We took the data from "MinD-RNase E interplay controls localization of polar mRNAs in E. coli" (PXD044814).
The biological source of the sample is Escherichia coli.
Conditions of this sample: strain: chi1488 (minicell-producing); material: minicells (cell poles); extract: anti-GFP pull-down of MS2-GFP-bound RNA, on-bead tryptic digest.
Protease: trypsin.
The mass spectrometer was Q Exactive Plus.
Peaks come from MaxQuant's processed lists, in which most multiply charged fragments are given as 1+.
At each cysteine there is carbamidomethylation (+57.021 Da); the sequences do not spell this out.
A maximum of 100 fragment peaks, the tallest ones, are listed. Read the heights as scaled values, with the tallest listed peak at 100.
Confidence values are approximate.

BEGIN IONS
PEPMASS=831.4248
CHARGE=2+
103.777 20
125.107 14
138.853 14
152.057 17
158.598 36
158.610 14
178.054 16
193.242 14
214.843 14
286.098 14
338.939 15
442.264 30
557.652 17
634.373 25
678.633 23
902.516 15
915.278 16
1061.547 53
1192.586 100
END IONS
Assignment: GELGIMGTELNSELAK (60%)
What each peak is: 442.264: y4-H2O | 1061.547: y10 | 1192.586: y11